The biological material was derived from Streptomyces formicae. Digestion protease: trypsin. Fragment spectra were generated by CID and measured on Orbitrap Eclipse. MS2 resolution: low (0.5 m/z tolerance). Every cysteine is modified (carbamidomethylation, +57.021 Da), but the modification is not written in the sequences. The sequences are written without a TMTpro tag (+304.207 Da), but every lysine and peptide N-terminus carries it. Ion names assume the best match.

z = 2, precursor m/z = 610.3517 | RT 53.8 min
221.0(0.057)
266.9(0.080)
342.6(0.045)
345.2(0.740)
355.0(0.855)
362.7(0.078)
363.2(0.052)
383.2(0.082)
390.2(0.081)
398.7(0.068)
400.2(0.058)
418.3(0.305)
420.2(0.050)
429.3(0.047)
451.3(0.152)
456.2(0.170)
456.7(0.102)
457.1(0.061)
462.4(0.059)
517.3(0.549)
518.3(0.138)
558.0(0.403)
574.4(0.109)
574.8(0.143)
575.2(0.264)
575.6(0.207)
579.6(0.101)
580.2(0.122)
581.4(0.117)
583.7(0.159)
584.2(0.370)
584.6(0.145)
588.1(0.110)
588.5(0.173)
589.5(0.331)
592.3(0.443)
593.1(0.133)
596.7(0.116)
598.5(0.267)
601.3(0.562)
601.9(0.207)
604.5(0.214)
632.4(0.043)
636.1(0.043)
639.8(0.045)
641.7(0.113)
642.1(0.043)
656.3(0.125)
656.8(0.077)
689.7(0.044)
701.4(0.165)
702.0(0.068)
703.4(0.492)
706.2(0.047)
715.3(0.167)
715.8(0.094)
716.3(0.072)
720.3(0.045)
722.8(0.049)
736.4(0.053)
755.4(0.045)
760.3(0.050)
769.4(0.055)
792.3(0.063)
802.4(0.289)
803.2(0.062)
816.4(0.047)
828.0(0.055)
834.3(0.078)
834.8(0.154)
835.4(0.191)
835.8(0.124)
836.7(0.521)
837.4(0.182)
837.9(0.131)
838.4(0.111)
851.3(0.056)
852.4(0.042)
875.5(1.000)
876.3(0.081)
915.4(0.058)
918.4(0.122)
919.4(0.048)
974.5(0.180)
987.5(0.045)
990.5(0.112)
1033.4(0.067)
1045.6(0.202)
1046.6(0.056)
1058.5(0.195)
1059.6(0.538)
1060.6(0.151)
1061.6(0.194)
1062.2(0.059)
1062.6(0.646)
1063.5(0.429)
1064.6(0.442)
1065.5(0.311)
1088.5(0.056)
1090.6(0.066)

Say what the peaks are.
345.2 -> y3 +VAR | 517.3 -> y5 +GD | 802.4 -> y8 +VGE | 418.3 -> b1 +L | 574.4 -> b3 +VG | 875.5 -> b6 +EGD | 974.5 -> b7 +V | 1045.6 -> b8 +A | 390.2 -> a1 | 703.4 -> y7 or b4 | 601.3 -> parent-H2O 2+ | 518.3 -> y5 13C | 803.2 -> y8 13C | 876.3 -> b6 13C | 1046.6 -> b8 13C

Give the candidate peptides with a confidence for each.
LVGEGDVAR
Probability: 0.99

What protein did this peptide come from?
N-acetyltransferase domain-containing protein (KY5_1934, A0A291Q5R8), residues 44 to 52.